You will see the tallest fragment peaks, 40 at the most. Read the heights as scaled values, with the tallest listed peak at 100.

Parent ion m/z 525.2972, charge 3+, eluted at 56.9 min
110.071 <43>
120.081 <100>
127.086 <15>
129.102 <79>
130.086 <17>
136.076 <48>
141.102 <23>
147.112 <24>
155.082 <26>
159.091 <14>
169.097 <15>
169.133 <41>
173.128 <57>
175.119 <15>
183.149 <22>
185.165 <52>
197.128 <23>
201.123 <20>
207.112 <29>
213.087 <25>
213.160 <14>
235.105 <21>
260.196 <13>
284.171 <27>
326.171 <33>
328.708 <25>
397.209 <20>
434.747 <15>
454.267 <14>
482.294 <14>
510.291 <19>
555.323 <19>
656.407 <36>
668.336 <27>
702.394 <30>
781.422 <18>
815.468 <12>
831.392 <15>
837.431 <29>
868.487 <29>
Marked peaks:
129.102  y1-H2O
656.407  y5
868.487  y7
328.708  y5^2
147.112  y1
141.102  a2
397.209  b4
510.291  b5
130.086  y1-NH3
434.747  y7^2
169.097  b2
Peptide candidates:
1. APLDIPVPDPVK[+56.0262]EK - low, 40%
2. anything else - low, 60%

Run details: In terms of species, the sample is from Sus scrofa domesticus. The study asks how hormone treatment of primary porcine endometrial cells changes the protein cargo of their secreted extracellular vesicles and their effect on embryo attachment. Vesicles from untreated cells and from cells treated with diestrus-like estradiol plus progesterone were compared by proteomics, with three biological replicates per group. Protease used: trypsin. Instrument = Q Exactive.